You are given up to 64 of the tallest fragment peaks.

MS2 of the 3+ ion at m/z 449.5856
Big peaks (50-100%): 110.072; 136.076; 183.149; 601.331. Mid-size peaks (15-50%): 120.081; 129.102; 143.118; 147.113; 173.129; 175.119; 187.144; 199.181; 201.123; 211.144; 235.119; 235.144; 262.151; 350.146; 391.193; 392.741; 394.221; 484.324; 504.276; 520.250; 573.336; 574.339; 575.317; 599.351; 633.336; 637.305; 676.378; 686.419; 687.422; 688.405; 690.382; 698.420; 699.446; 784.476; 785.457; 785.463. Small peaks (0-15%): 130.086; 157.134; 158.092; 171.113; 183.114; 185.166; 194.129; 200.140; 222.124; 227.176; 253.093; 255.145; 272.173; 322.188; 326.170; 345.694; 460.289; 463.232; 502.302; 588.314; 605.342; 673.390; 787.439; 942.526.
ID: VAPHDILPLESR
How sure: very strong, 99%
Next best: none in contention
Mods: none
Chemical formula: C60H99N17O18
Mass error: -0.3 ppm
Bonds covered: 9 of 11
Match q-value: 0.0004
Precursor neutral mass: 1345.735 Da
Peptide ends: one end was not made by the enzyme
Stretches of unproven order: V1-A2, P3-H4
Fragment matches: immonium H at 110.072, a2 at 143.118, y1-NH3 at 158.092, b2 at 171.113, y1 at 175.119, y2 at 262.151, int PHD at 350.146, y3 at 391.193, int PHDI at 463.232, y4 at 504.276, b5 at 520.250, y5 at 601.331, a6 at 605.342, b6 at 633.336, y8 at 942.526

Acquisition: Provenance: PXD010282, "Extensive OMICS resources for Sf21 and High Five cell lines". Species listed for the study: Spodoptera frugiperda and Trichoplusia ni. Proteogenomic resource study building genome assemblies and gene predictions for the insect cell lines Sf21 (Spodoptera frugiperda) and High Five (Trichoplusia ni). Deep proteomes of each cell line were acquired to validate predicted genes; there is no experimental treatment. The sample: strain: Sf21; material: cells; extract: tryptic peptides, high pH reversed-phase prefractionated; method: MaxQuant Andromeda peak list, HCD FTMS. The digestion used trypsin. Multiply charged fragments may be listed at their singly charged m/z, since the data were charge-deconvoluted.